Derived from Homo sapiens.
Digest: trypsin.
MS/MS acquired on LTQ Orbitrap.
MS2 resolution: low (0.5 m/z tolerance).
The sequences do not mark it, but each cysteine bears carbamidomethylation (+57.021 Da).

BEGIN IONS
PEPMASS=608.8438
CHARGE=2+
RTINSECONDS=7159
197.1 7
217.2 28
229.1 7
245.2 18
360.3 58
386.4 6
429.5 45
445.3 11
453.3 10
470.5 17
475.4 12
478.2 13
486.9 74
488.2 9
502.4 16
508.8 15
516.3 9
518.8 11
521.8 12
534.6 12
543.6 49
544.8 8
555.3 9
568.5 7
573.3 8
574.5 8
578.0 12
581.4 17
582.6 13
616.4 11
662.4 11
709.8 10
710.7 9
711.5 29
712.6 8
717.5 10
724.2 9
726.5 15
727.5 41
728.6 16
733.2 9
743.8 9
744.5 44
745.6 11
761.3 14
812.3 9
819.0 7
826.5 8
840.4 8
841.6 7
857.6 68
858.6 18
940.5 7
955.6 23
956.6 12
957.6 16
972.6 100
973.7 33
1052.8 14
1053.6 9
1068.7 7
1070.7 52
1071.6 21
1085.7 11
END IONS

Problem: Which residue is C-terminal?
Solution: It is lysine (K).

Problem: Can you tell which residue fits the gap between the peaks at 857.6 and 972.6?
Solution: The gap is 115.0, which matches aspartate (D), residue mass 115.0.

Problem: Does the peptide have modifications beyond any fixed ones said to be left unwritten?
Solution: No modifications to list.

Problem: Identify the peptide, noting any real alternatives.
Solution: MLDLQNNKIK - 0.99

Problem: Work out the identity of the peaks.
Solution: 217.2: a2 | 245.2: b2 | 360.3: b3 | 429.5: y7(2+) | 445.3: a4 | 486.9: y8(2+) | 502.4: y4 | 543.6: y9(2+) | 573.3: a5 | 616.4: y5 | 727.5: y6-NH3 | 728.6: y6-NH3 M+1 | 744.5: y6 | 745.6: y6 M+1 | 840.4: y7-NH3 | 857.6: y7 | 858.6: y7 M+1 | 940.5: b8-NH3 | 957.6: b8 | 972.6: y8 | 973.7: y8 M+1 | 1068.7: y9-NH3 | 1070.7: b9 | 1071.6: b9 M+1 | 1085.7: y9

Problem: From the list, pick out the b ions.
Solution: b2, b3, b8 and b9.

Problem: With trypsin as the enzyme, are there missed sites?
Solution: 1 missed: after K8.

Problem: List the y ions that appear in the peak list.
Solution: y4, y5, y6, y7, y8 and y9.